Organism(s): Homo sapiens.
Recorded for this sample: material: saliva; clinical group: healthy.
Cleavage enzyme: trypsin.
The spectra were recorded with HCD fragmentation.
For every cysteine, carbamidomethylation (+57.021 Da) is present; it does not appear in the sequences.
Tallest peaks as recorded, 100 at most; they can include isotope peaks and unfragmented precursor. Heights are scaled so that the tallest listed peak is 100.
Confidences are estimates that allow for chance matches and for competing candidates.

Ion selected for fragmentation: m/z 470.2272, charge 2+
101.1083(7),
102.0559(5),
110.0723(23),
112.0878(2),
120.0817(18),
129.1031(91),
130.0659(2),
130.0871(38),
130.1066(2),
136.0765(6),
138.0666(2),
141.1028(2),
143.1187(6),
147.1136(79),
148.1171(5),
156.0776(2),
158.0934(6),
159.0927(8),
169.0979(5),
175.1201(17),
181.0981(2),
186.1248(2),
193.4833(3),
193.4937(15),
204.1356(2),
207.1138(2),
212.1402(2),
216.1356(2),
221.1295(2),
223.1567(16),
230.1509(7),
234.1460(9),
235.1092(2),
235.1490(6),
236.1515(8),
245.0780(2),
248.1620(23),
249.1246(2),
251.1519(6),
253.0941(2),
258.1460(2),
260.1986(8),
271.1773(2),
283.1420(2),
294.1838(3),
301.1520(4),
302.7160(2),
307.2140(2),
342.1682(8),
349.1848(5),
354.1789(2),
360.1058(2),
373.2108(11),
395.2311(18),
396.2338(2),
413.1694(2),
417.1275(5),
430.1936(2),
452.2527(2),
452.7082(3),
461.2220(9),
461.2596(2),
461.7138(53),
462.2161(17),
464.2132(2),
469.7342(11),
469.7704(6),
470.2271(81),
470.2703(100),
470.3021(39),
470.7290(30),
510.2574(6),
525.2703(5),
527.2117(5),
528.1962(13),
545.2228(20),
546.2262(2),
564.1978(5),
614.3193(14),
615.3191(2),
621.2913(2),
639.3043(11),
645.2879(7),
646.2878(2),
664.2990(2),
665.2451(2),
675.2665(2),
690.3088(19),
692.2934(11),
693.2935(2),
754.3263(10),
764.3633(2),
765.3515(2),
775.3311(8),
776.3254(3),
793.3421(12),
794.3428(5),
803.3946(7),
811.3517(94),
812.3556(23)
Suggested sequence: KGDEDFTK
Conf.: 0.99
Mods: none
Chemical formula: C40H62N10O16
From protein: Protein FAM114A2 (FAM114A2, Q9NRY5)
Protein positions: 304-311
Taxon: Homo sapiens
Measured neutral mass: 938.440 Da
Order not fixed by the main ion series: none
Peak assignments: 811.3517 = y7 | 129.1031 = y1-H2O | 470.2271 = parent++ | 147.1136 = y1 | 461.7138 = parent-NH3++ | 130.0871 = y1-NH3 | 470.7290 = parent++ isotope | 248.1620 = y2 | 812.3556 = y7 isotope | 545.2228 = b5 | 395.2311 = y3 | 120.0817 = imm(F) | 462.2161 = parent-NH3++ isotope | 528.1962 = b5-NH3 | 793.3421 = b7 | 639.3043 = y5 | 692.2934 = b6 | 754.3263 = y6 | 461.2220 = parent-H2O++ | 775.3311 = b7-H2O | 101.1083 = a1 | 230.1509 = y2-H2O | 510.2574 = y4 | 417.1275 = internal GDED | 527.2117 = b5-H2O | 794.3428 = b7 isotope | 169.0979 = b2-NH3 | 102.0559 = imm(E) | 148.1171 = y1 isotope | 301.1520 = b3 | 186.1248 = b2 | 130.1066 = y1-H2O isotope | 245.0780 = internal DE | 621.2913 = y5-H2O | 396.2338 = y3 isotope | 413.1694 = b4-NH3 | 360.1058 = internal DED | 221.1295 = internal FT-CO | 283.1420 = b3-H2O | 546.2262 = b5 isotope | 693.2935 = b6 isotope | 675.2665 = b6-NH3 | 430.1936 = b4 | 249.1246 = internal FT | 664.2990 = a6